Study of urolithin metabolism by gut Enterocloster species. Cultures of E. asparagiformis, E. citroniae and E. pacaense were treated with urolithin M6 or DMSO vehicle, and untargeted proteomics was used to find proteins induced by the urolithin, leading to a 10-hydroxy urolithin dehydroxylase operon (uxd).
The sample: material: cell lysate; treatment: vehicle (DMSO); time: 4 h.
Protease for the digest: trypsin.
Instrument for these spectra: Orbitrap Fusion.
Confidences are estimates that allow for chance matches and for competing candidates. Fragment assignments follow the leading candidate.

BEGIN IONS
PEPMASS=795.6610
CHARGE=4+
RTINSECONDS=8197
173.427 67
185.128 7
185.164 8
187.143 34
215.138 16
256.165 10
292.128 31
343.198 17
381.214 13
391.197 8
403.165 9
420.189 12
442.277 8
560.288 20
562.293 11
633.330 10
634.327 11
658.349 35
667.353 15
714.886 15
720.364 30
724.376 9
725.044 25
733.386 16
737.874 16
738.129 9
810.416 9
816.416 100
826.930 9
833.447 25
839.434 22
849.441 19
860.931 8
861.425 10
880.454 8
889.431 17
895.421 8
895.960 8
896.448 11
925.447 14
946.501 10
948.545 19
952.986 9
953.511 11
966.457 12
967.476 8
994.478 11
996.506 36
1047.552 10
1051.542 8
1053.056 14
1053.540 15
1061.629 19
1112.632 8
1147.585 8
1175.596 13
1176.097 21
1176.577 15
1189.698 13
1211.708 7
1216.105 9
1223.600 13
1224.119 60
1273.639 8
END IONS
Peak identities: 895.42 = y7, 966.46 = y8 +A, 1223.60 = y10 +KE, 839.43 = y14^2, 895.96 = y15^2 +L, 952.99 = y16^2 +N, 996.51 = y17^2 +S, 1053.06 = y18^2 +L, 1175.60 = y21^2 +GGM, 1224.12 = y22^2 +P, 816.42 = y22^3, 1273.64 = y23^2 +V, 849.44 = y23^3, 215.14 = b2 +TL, 343.20 = b3 +Q, 634.33 = b5 +YQ, 733.39 = b6 +V, 724.38 = y12-17^2, 187.14 = a2, 391.20 = int YQV, 420.19 = int QYQ, 1176.10 = y21^2 iso1
Sequence: TLQYQVPGGMLSNLVNQLKEAGQEDKYR - 0.90
Modifications: none | Monoisotopic mass: 3178.6081 Da | Share of listed intensity explained: 43% | Observed mass: 3178.615 Da | Order not fixed by the main ion series: T1-L2, Y4-Q5, G8-M10, V15-L18, K19-E20, G22-R28
Further peaks fit a co-eluting peptide: LAAFQIQNLLVAYK/2 at m/z 796.46, with 185.13 = b2, 256.17 = b3, 381.21 = y3, 948.55 = y8, 1061.63 = y9, 1189.70 = y10, 1211.71 = b11